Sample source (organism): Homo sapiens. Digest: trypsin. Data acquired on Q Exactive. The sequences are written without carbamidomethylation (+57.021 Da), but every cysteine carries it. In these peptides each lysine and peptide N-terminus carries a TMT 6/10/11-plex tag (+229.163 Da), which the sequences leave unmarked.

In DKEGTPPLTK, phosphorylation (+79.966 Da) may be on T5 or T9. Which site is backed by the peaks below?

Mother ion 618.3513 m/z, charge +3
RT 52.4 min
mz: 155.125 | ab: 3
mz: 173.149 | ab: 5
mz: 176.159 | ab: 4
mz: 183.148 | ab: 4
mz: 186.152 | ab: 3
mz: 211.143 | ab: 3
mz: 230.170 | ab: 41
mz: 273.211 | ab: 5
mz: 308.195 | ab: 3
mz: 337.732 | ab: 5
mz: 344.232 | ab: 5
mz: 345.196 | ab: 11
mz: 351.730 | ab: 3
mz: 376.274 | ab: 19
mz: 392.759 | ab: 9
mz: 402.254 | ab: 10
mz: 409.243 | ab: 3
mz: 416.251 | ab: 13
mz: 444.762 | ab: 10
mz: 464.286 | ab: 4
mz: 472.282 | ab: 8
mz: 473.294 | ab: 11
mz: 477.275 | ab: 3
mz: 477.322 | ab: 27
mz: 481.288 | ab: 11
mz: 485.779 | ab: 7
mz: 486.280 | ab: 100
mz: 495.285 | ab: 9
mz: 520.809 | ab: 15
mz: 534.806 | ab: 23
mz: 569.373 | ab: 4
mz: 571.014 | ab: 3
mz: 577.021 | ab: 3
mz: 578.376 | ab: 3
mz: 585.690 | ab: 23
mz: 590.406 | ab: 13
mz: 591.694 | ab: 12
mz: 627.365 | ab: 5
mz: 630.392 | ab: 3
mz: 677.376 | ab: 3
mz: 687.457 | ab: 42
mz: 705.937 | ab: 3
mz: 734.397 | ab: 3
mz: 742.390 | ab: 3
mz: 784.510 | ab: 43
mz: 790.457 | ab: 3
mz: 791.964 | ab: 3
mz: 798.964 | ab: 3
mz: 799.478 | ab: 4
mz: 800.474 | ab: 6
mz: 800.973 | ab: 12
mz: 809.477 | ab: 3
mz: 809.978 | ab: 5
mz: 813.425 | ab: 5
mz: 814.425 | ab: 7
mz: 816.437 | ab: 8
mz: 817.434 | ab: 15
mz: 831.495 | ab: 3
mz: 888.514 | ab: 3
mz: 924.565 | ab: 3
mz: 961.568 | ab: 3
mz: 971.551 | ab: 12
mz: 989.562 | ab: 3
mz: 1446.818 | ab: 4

T5 accounts for y2 at 477.322, y4 at 687.457 and y5 at 784.510, which T9 cannot do. The site is T5, that is, DKEGT(ph)PPLTK.

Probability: 99%
Assignments: 376.27 (y1), 477.32 (y2), 590.41 (y3), 687.46 (y4), 344.23 (y4^2), 784.51 (y5), 392.76 (y5^2), 345.20 (b1), 351.73 (b2^2), 831.50 (b3), 416.25 (b3^2), 888.51 (b4), 444.76 (b4^2), 924.57 (y7-98), 705.94 (y9-98^2), 971.55 (b5-98), 486.28 (b5-98^2), 534.81 (b6-98^2), 585.69 (p-98^3), 183.15 (int. PL-28), 211.14 (int. PL), 308.20 (int. PPL), 409.24 (int. PPLT), 230.17 (tag ion)